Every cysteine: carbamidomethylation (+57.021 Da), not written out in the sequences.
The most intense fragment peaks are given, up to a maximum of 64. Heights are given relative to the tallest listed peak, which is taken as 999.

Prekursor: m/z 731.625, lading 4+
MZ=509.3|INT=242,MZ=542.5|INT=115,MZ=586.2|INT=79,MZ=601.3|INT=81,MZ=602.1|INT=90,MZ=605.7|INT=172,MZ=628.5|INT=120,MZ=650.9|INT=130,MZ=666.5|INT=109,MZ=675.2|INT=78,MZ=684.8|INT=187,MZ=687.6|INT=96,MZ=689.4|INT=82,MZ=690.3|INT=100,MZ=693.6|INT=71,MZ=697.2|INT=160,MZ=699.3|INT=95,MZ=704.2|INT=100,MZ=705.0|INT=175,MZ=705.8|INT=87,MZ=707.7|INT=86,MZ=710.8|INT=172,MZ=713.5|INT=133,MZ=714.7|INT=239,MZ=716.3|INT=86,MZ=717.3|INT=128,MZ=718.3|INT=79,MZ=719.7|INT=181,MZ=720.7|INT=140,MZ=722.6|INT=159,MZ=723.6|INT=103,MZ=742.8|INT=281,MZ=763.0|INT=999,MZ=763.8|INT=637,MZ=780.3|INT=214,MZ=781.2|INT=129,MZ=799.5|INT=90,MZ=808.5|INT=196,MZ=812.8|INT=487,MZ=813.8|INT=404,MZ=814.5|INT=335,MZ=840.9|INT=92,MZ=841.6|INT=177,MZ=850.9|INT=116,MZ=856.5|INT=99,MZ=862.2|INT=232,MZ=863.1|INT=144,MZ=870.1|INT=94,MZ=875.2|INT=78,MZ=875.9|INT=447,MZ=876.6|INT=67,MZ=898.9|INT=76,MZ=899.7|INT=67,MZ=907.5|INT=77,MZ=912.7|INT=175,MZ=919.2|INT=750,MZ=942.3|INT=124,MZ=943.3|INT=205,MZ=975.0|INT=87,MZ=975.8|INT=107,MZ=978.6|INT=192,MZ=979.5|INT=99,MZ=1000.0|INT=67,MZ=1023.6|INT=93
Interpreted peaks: no ion series assigned
Best candidate: no peptide assigned
Observed mass: 2922.471 Da

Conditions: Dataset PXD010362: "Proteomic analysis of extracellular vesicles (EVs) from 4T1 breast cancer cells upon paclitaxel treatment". Organism of origin: Mus musculus. Spectra from LTQ Orbitrap Elite. Low-resolution MS/MS; allow 0.5 m/z on fragment masses.